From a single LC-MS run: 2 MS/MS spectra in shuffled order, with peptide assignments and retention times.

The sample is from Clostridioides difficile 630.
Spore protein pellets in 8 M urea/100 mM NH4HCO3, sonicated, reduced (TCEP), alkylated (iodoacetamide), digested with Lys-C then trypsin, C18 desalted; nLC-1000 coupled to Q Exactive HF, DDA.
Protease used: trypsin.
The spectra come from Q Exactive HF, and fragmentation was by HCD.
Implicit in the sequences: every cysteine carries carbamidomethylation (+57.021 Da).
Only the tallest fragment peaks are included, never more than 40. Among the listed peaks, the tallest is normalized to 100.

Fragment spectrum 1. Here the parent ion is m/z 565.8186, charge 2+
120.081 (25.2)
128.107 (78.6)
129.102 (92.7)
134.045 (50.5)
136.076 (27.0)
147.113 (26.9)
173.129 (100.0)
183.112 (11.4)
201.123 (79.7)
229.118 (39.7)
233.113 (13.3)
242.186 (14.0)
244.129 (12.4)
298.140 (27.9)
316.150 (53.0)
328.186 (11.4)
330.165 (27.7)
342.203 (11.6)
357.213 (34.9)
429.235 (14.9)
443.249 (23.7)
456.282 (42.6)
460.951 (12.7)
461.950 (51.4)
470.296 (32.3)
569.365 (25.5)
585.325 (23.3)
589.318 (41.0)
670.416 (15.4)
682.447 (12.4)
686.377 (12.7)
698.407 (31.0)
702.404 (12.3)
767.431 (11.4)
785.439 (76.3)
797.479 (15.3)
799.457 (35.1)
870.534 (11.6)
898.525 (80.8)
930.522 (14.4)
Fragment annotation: y1 +D 134.05, y2 +V 233.11, y5 +KDL 589.32, y6 +L 702.40, y8 +DL 930.52, b2 +VT 201.12, b3 +D 316.15, b4 +L 429.24, b6 +LK 670.42, b7 +D 785.44, b8 +L 898.53, y3-H2O 328.19, y7-H2O 797.48, b2-H2O 183.11, b3-H2O 298.14, b7-H2O 767.43, a2 173.13, a8 870.53, internal-DL 229.12, internal-LK 242.19, internal-KD 244.13, internal-TDL 330.17, internal-DLL 342.20, internal-LKD 357.21, internal-TDLL 443.25, internal-KDLV 456.28, internal-DLLK 470.30
Ranked matches:
1) VTDLLKDLVD (prob. 99%)
Eluted at 81.7 min

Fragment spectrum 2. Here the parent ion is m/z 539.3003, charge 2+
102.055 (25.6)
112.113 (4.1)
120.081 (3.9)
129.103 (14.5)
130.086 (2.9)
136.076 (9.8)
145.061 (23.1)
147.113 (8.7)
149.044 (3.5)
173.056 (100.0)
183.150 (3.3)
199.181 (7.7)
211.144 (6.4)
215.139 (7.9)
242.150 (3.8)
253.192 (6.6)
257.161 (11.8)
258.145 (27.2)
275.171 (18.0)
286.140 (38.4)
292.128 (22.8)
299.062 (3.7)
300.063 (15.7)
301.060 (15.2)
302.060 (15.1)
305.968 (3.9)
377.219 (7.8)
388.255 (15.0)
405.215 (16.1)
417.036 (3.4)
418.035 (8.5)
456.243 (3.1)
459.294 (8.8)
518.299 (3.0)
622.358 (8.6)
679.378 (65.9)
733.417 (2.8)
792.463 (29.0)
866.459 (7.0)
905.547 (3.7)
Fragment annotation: y1 +K 147.11, y2 +Q 275.17, y3 +I 388.26, y4 +A 459.29, y5 +Y 622.36, y6 +G 679.38, y7 +I 792.46, y8 +I 905.55, b1 +(+43.01)-E 173.06, b2 +I 286.14, b4 +IG 456.24, y1-H2O 129.10, y1-NH3 130.09, y2-H2O 257.16, a1 145.06, a2 258.15, internal-IQ 242.15, internal-GYA 292.13, internal-IGYA 405.22, Imm-E 102.06, Imm-Y 136.08
Ranked matches:
1) (+43.01)-EIIGYAIQK (prob. 90%)
Eluted at 76.2 min